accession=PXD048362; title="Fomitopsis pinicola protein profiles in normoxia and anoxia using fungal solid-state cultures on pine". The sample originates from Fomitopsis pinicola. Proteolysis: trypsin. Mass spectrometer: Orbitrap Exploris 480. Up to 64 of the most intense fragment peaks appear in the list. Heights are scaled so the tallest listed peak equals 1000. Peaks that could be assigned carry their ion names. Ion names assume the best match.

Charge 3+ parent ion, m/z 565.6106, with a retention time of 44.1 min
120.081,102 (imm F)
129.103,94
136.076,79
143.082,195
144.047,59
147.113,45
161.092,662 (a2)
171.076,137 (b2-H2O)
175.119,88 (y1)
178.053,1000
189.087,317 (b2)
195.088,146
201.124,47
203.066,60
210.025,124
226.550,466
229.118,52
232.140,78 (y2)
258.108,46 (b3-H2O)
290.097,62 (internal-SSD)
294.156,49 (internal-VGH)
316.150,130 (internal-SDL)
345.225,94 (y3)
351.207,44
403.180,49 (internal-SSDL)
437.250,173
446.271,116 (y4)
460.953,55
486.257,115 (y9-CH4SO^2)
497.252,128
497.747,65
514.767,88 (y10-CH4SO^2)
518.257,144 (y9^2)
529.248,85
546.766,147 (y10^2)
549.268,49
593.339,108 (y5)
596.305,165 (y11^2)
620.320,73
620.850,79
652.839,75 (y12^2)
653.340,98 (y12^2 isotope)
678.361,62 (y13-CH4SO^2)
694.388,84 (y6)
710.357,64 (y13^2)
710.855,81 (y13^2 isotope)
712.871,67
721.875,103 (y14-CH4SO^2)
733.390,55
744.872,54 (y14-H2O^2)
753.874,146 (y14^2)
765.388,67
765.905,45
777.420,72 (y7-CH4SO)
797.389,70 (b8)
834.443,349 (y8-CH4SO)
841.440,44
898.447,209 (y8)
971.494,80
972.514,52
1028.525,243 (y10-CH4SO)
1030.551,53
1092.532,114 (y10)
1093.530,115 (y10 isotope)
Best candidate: TSSDLVGHGM(+15.99)TFTIGR
P(correct): 99%
Modified residues: oxidation on M10 | Share of listed intensity explained: 56% | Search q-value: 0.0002 | Order not shown by the fragments: T1-S2, G9-M10